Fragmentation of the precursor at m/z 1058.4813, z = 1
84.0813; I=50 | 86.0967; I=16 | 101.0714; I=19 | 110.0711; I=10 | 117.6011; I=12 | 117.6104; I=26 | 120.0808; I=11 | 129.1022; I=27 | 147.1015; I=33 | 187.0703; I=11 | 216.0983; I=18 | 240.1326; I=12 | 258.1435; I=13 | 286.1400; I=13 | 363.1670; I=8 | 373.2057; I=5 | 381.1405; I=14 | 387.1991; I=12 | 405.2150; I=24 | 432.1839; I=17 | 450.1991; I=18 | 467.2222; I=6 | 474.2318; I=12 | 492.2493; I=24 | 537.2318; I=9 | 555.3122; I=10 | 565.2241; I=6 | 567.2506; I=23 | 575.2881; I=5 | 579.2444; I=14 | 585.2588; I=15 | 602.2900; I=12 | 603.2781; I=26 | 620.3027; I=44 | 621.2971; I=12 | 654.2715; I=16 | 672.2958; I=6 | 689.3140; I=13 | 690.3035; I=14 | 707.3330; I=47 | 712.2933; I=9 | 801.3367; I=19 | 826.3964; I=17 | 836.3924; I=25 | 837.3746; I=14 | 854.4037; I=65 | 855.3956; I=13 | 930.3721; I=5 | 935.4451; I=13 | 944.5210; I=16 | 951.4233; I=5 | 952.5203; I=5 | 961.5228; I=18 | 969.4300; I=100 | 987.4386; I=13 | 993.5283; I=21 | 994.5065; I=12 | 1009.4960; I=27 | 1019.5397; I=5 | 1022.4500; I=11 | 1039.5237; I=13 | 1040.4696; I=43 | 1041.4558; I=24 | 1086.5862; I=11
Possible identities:
  KEFSQSFDA | 99%
PTMs: none
Chemical formula: C47H67N11O17
Calculated monoisotopic mass: 1057.4716 Da
Mass error: +2.3 ppm
Explained intensity: 59%
Bond coverage: 8 of 8
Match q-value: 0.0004
Ion assignments: 84.0813 (Imm-K-NH3), 101.0714 (Imm-Q), 120.0808 (Imm-F), 187.0703 (y2-H2O+), 216.0983 (int(SQ)), 258.1435 (b2+), 363.1670 (int(FSQ)), 405.2150 (b3+), 450.1991 (int(FSQS)), 474.2318 (b4-H2O+), 492.2493 (b4+), 567.2506 (y5+), 602.2900 (b5-H2O+), 603.2781 (b5-NH3+), 620.3027 (b5+), 654.2715 (y6+), 689.3140 (b6-H2O+), 690.3035 (b6-NH3+), 707.3330 (b6+), 801.3367 (y7+), 836.3924 (b7-H2O+), 837.3746 (b7-NH3+), 854.4037 (b7+), 930.3721 (y8+), 951.4233 (b8-H2O+), 969.4300 (b8+), 1040.4696 (precursor-H2O+), 1041.4558 (precursor-NH3+)

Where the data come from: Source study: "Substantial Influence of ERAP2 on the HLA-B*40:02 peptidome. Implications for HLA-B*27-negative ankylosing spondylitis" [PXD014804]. The material is from Homo sapiens. Sample details: strain: HMy2.C1R transfected with HLA-B*40:02; material: B lymphoblastoid cells; extract: HLA class I-bound peptides (W6/32 immunoaffinity, acid elution). The peptides under study were measured in the absence of a protease digestion step. Recorded with HCD fragmentation (instrument: Q Exactive).